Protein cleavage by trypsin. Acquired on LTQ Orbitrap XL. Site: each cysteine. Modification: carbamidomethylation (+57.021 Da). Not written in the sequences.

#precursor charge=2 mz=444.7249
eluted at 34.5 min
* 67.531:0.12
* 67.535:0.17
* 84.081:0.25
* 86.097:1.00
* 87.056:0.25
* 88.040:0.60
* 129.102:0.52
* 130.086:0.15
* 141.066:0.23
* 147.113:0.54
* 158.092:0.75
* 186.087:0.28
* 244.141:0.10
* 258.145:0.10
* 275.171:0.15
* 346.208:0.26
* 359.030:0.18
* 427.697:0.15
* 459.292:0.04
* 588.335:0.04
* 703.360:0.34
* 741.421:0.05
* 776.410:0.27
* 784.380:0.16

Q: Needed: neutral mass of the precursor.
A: 887.435 Da, the result of (m/z minus 1.00728) times 2.

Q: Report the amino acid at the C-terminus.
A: Lysine (K).

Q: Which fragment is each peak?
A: 84.08 = K-NH3 immonium | 86.10 = L/I immonium | 87.06 = a1 | 88.04 = D immonium | 129.10 = y1-H2O | 130.09 = y1-NH3 | 147.11 = y1 | 158.09 = a2 | 186.09 = b2 | 258.15 = y2-NH3 | 275.17 = y2 | 346.21 = y3 | 459.29 = y4 | 588.34 = y5 | 703.36 = y6

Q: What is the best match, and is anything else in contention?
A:
  NADELAQK: high